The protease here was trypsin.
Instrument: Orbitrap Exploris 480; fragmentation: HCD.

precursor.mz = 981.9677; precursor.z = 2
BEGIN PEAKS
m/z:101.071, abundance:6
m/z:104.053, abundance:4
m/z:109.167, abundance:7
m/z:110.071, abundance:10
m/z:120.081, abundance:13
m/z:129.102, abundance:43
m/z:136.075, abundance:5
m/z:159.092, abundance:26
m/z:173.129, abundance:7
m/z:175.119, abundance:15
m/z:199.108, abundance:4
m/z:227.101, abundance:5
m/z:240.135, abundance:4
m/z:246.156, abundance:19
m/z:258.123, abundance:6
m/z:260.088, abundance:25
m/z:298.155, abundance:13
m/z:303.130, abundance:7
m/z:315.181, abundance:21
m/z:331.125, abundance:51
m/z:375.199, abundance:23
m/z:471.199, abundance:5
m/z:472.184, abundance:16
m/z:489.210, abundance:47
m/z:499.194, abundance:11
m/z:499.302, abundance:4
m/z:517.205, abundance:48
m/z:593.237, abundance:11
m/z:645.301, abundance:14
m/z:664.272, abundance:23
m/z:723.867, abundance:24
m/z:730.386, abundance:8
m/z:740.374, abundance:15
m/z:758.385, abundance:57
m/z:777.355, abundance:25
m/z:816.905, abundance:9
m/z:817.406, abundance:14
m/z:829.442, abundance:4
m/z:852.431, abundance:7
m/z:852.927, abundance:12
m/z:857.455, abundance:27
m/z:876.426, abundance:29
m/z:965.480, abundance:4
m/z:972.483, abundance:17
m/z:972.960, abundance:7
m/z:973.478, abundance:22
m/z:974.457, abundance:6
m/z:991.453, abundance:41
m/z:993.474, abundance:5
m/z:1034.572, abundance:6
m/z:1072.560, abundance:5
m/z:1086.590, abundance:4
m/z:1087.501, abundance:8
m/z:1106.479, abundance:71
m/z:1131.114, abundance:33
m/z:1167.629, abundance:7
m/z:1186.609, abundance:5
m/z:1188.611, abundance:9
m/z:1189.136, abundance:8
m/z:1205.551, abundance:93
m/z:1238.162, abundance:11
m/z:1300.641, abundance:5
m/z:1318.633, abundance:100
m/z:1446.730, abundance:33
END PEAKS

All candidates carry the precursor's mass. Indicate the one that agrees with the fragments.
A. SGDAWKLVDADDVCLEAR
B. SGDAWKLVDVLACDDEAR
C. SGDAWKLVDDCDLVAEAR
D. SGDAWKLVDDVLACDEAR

Answer: D

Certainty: 99%
Labelled peaks:
imm. W 159.092
y1 175.119
y2 246.156
int(AW) 258.123
b3 260.088
a4 303.130
int(WK) 315.181
b4 331.125
y3 375.199
a5 489.210
b5-H2O 499.194
int(AWKL) 499.302
b5 517.205
y5 593.237
b6 645.301
y6 664.272
y13(2+) 723.867
a7 730.386
b7-H2O 740.374
b7 758.385
y7 777.355
y14(2+) 816.905
y14(2+) isotope 817.406
y15(2+) 852.431
y15(2+) isotope 852.927
b8 857.455
y8 876.426
b9 972.483
parent-H2O(2+) 972.960
y9 991.453
b10 1087.501
y10 1106.479
y11 1205.551
y12 1318.633
y13 1446.730